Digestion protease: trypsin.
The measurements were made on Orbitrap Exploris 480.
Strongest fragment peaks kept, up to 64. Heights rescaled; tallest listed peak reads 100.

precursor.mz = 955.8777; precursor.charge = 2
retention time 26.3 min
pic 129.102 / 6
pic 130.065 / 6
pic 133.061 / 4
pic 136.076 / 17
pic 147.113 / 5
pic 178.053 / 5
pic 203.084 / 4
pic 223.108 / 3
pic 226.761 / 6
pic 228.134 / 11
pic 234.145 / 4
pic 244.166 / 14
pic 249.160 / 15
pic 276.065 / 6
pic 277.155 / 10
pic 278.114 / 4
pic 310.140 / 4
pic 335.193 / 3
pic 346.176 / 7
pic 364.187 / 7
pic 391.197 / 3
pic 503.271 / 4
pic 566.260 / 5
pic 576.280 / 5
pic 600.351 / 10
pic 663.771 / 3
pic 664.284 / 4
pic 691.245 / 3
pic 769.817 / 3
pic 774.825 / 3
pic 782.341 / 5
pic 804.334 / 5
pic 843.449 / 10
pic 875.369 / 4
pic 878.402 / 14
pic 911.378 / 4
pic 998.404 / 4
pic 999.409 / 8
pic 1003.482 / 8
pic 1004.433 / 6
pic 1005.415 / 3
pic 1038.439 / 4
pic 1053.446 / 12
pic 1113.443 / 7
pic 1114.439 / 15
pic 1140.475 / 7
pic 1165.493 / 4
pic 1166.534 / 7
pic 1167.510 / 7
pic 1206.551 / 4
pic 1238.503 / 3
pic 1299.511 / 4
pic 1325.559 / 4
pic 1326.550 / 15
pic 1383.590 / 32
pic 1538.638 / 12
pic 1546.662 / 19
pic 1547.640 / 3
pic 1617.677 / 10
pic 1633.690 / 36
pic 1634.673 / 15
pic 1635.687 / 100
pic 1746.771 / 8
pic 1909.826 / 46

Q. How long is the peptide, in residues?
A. It has 15 residues.

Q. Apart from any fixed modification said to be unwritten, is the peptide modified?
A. Affirmative: carbamidomethylation on C2 and carbamidomethylation on C13.

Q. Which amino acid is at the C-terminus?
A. It is lysine (K).

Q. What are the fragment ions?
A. 147.113 [y1+] | 664.284 [y5+] | 1053.446 [y8+] | 1140.475 [y9+] | 1326.550 [y10+] | 663.771 [y10++] | 1538.638 [y12+] | 769.817 [y12++] | 1635.687 [y13+] | 276.065 [b2+] | 129.102 [y1-H2O+] | 1617.677 [y13-H2O+] | 310.140 [internal-PPD] | 136.076 [immonium Y]

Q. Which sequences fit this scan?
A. DC[Carbamidomethyl]PPDWSPYEGHC[Carbamidomethyl]YK (prob. 99%)